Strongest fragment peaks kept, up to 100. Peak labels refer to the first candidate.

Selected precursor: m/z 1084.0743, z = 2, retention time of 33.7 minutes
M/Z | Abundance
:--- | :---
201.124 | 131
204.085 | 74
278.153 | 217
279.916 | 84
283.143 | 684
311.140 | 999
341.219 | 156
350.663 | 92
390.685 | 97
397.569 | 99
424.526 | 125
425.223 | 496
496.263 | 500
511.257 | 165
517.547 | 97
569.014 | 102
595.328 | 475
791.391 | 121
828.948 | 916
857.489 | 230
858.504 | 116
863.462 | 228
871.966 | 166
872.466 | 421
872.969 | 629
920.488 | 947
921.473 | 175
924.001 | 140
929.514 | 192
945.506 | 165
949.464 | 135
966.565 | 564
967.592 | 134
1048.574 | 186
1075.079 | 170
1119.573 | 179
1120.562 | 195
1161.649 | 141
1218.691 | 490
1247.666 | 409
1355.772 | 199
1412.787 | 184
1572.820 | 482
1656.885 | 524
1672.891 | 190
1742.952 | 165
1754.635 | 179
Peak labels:
int. IS	201.124
y(2)	278.153
a(2)	283.143
b(2)	311.140
y(3)	425.223
y(4)	496.263
b(4)	511.257
y(5)	595.328
y(15) 2+	828.948
b(16)-NH3 2+	863.462
b(16) 2+	871.966
y(16) 2+	872.466
y(16) 2+ 13C	872.969
y(8)	920.488
b(17) 2+	945.506
b(8)	949.464
y(9)	1048.574
precursor-H2O 2+	1075.079
b(10)	1119.573
y(10)	1161.649
y(11)	1218.691
b(11)	1247.666
y(12)	1355.772
y(13)	1412.787
b(14)	1572.820
y(15)	1656.885
b(16)	1742.952
Sequences that fit:
- YFISPFGHGLKPLDVAFMK (99%)
Mods: none
Molecular formula: C106H155N23O24S
Precursor error: +0.2 ppm
Source protein: Septin-2 (SEPTIN2, Q15019)
Measured neutral mass: 2166.134 Da

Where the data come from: The sample comes from Homo sapiens. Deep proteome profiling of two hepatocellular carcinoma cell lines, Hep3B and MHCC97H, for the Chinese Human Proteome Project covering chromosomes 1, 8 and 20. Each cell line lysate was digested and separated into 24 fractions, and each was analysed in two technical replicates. Conditions of this sample: run type: fraction series; strain: Hep3B; material: cells; health: hepatocellular carcinoma; method: Q Exactive, data-dependent LC-MS/MS; fraction: fraction 22. The peptide ions were fragmented by HCD.